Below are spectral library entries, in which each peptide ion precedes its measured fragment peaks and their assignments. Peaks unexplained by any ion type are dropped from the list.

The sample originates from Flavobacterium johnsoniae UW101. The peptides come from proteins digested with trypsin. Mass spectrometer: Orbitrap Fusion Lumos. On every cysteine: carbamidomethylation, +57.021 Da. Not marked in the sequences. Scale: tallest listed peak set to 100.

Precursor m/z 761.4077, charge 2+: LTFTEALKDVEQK
#1 1160.606|66 [y10]
#2 1059.565|45 [y9]
#3 1019.531|29 [b9]
#4 930.519|63 [y8]
#5 859.485|73 [y7]
#6 746.399|100 [y6]
#7 654.346|23 [y11++]
#8 618.308|70 [y5]
#9 600.291|30 [y5-H2O]
#10 503.280|56 [y4]
#11 472.238|39 [internal KDVE]
#12 449.201|28 [internal FTEA]
#13 386.201|35 [y3-H2O]
#14 378.165|29 [internal FTE]
#15 360.153|36 [internal FTE-H2O]
#16 344.196|48 [b3-H2O]
#17 302.133|56 [internal TEA]
#18 275.170|66 [y2]
#19 258.144|79 [y2-NH3]
#20 258.107|26 [internal EQ]
#21 257.159|37 [y2-H2O]
#22 249.122|46 [internal TF]
#23 231.112|33 [internal TF-H2O]
#24 231.097|27 [internal TE]
#25 221.127|89 [internal TF-CO]
#26 215.138|55 [b2]
#27 197.128|48 [b2-H2O]
#28 187.143|64 [a2]
#29 147.112|44 [y1]
#30 130.085|33 [y1-NH3]
#31 129.101|97 [y1-H2O]
Assignment confidence: 0.99

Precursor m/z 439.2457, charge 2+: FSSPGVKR
#1 730.419|57 [y7]
#2 643.384|74 [y6]
#3 556.353|100 [y5]
#4 459.303|42 [y4]
#5 322.197|30 [y6++]
#6 278.681|72 [y5++]
#7 217.096|46 [b2-H2O]
#8 207.112|60 [a2]
#9 175.118|49 [y1]
#10 120.080|100 [imm. F]
Assignment confidence: 0.98

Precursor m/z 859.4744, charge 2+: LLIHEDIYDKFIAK
#1 1378.690|19 [y11]
#2 1369.706|24 [b11-H2O]
#3 1241.631|50 [y10]
#4 834.470|63 [b7]
#5 721.386|57 [b6]
#6 689.850|44 [y11++]
#7 606.400|23 [y5]
#8 495.218|66 [internal IHED]
#9 478.300|27 [y4]
#10 477.316|34 [b4]
#11 449.320|31 [a4]
#12 382.134|61 [internal HED]
#13 380.191|26 [internal IHE]
#14 358.159|20 [internal EDI]
#15 331.232|47 [y3]
#16 267.108|48 [internal HE]
#17 251.149|48 [internal IH]
#18 249.097|19 [internal HE-H2O]
#19 244.128|32 [internal DK]
#20 239.112|23 [internal HE-CO]
#21 227.174|82 [b2]
#22 223.154|28 [internal IH-CO]
#23 218.149|100 [y2]
#24 201.122|22 [y2-NH3]
#25 199.180|82 [a2]
#26 147.112|38 [y1]
Assignment confidence: 0.99

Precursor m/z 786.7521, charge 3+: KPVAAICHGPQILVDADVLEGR
#1 1481.772|52 [y14]
#2 1424.757|47 [y13]
#3 1115.575|33 [y21++]
#4 1086.560|100 [y10]
#5 973.485|78 [y9]
#6 956.474|39 [y9-H2O iso1]
#7 955.479|35 [y9-H2O]
#8 874.417|86 [y8]
#9 759.393|76 [y7]
#10 688.359|29 [y6]
#11 580.300|49 [b11++]
#12 573.330|93 [y5]
#13 339.200|45 [internal PQI]
#14 307.211|29 [b3-H2O]
#15 268.163|36 [internal PVA]
#16 232.139|51 [y2]
#17 226.117|42 [internal PQ]
#18 175.117|47 [y1]
Assignment confidence: 0.99

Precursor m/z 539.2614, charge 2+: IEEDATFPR
#1 964.433|55 [y8]
#2 946.417|14 [y8-H2O]
#3 835.390|100 [y7]
#4 706.348|32 [y6]
#5 591.322|35 [y5]
#6 520.286|32 [y4]
#7 272.171|16 [y2]
#8 255.143|15 [y2-NH3]
#9 243.133|36 [b2]
#10 215.138|68 [a2]
#11 175.118|22 [y1]
#12 120.080|17 [imm. F]
Assignment confidence: 0.99

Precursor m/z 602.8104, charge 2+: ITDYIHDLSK
#1 1091.531|81 [y9]
#2 990.482|94 [y8]
#3 875.456|47 [y7]
#4 858.395|28 [b7]
#5 712.394|43 [y6]
#6 599.312|100 [y5]
#7 581.302|16 [y5-H2O]
#8 546.269|31 [y9++]
#9 529.237|18 [internal DYIH]
#10 462.253|30 [y4]
#11 438.232|21 [y7++]
#12 380.143|32 [internal TDY]
#13 366.176|29 [internal IHD]
#14 347.228|21 [y3]
#15 330.164|28 [b3]
#16 312.154|23 [b3-H2O]
#17 253.092|38 [internal HD]
#18 215.138|39 [b2]
#19 187.143|76 [a2]
#20 147.112|48 [y1]
#21 136.075|46 [imm. Y]
#22 130.085|27 [y1-NH3]
#23 129.101|66 [y1-H2O]
#24 110.070|26 [imm. H]
Assignment confidence: 0.98